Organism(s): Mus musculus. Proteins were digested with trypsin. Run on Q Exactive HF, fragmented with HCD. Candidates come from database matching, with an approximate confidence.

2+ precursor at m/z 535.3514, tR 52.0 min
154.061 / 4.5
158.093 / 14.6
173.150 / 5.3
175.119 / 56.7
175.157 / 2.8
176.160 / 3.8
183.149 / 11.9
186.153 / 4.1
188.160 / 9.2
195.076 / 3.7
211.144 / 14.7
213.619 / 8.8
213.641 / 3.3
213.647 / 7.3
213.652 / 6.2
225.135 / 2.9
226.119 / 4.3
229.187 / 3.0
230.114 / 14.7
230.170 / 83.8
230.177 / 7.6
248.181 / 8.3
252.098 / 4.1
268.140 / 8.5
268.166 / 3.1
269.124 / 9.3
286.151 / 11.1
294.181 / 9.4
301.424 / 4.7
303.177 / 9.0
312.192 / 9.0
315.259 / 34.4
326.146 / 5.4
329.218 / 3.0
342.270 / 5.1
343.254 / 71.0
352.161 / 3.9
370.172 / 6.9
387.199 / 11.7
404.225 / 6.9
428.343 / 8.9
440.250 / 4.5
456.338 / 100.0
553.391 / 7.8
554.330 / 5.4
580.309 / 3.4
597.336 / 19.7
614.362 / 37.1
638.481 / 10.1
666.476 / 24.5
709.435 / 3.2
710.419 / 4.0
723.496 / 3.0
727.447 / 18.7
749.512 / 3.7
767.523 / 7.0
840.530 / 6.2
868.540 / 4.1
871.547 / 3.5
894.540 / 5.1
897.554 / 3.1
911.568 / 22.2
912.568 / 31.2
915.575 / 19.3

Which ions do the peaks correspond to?
* 175.119 = y(1)
* 303.177 = y(2)
* 404.225 = y(3)
* 614.362 = y(5)
* 727.447 = y(6)
* 343.254 = b(1)
* 456.338 = b(2)
* 553.391 = b(3)
* 666.476 = b(4)
* 767.523 = b(5)
* 158.093 = y(1)-NH3
* 286.151 = y(2)-NH3
* 387.199 = y(3)-NH3
* 597.336 = y(5)-NH3
* 709.435 = y(6)-H2O
* 710.419 = y(6)-NH3
* 749.512 = b(5)-H2O
* 315.259 = a(1)
* 428.343 = a(2)
* 638.481 = a(4)
* 183.149 = internal LP-CO
* 211.144 = internal LP
* 230.114 = internal TQ
* 294.181 = internal PLT-H2O
* 312.192 = internal PLT
* 440.250 = internal PLTQ
* 230.170 = whole tag

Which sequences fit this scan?
[+229.1629]-LLPLTQR
Confidence: 85%
Other candidates: [+229.1629]-ILPITQR, 10%